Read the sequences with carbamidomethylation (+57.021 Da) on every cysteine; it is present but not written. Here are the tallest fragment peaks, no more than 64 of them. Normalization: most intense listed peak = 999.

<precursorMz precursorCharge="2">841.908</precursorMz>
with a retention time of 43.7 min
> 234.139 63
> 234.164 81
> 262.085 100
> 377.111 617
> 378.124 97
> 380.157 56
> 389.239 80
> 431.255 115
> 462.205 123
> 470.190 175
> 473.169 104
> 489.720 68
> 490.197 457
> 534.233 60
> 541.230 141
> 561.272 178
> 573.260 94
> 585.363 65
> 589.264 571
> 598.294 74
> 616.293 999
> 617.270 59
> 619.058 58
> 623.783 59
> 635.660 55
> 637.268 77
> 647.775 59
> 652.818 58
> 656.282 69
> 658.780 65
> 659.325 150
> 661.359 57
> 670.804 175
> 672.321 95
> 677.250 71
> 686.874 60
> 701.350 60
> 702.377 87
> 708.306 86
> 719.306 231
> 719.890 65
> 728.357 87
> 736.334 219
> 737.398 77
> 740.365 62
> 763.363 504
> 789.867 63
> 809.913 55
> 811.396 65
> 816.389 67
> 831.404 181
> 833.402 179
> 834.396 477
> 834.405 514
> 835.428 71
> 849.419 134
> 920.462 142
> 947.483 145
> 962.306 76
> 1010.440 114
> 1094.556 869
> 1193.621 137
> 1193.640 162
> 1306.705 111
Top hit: M[Oxidation]NDLVFIAFPDEQK, probability 99%
Modifications: oxidation on M1 | Matched intensity: 64% | Bond coverage: 8 of 13 | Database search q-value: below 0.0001 | Protein's organism: Brucella abortus | Order not shown by the fragments: M1-N2, P10-K14
Peaks accounted for:
  262.085 b2
  377.111 b3
  462.205 a4
  470.190 internal PDEQ
  473.169 b4-NH3
  490.197 b4
  561.272 a5
  589.264 b5
  616.293 y5
  719.306 b6-NH3
  736.334 b6
  763.363 y6
  809.913 precursor-CH4SO²⁺
  816.389 y7-H2O
  831.404 b7-H2O
  833.402 precursor-NH3²⁺
  834.396 y7
  849.419 b7
  920.462 b8
  947.483 y8
  1094.556 y9
  1193.621 y10
  1306.705 y11

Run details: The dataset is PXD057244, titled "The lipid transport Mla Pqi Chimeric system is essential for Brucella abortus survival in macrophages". The specimen is from Brucella abortus. Cells lysed with DDM buffer and sonicated; avidin blocking; MpcA-StrepTag affinity purification on MagStrep XT beads; FASP tryptic digestion; LC-MS/MS on a timsTOF Pro. Sample details: material: cell lysate; extract: Strep-tag affinity pull-down of MpcA (MagStrep XT beads). The sample was digested using trypsin. Instrument | timsTOF Pro.